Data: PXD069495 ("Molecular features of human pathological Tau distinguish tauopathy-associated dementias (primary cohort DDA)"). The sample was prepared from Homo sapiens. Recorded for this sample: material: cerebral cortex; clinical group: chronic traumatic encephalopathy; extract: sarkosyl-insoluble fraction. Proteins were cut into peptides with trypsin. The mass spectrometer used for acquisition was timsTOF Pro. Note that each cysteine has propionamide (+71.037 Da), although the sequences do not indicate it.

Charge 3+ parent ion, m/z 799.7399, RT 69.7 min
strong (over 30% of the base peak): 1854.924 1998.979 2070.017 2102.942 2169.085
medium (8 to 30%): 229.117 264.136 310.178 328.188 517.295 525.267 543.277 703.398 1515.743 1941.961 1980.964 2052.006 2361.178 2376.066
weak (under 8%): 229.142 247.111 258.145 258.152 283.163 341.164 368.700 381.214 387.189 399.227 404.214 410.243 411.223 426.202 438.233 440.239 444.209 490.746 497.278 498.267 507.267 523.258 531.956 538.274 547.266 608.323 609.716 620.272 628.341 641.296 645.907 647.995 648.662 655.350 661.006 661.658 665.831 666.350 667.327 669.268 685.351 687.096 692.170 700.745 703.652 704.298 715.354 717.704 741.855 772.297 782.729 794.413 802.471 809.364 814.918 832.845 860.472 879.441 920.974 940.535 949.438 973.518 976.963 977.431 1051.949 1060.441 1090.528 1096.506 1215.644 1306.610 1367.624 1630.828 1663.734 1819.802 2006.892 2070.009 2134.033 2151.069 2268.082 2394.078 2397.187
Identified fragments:
404.214: y(3) +QEK
517.295: y(4) +L
703.398: y(6) +SV
802.471: y(7) +V
1215.644: y(10) +FEH
608.323: y(10)(2+)
665.831: y(11)(2+) +D
1515.743: y(13) +GQ
814.918: y(14)(2+) +L
879.441: y(15)(2+) +E
1854.924: y(16) +P
1941.961: y(17) +S
1998.979: y(18) +G
2070.017: y(19) +A
2169.085: y(20) +V
229.117: b(2) +EV
328.188: b(3) +V
399.227: b(4) +A
543.277: b(6) +GS
258.145: y(2)-H2O
387.189: y(3)-NH3
1980.964: y(18)-H2O
2052.006: y(19)-H2O
2151.069: y(20)-H2O
310.178: b(3)-H2O
381.214: b(4)-H2O
438.233: b(5)-H2O
525.267: b(6)-H2O
2397.187: parent
Sequences that fit:
1. EVVAGSPELGQDFEHVSVLQEK (confidence 0.99)
PTMs: none; Chemical formula: C105H165N27O37; Error: +5.0 ppm; Intensity explained: 68%; Bond coverage: 14 of 21; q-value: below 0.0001; From protein: Spectrin beta chain, non-erythrocytic 4 (SPTBN4, Q9H254); Organism: Homo sapiens; Order not fixed by the main ion series: E1-V2, G10-Q11, F13-H15, S17-V18, Q20-K22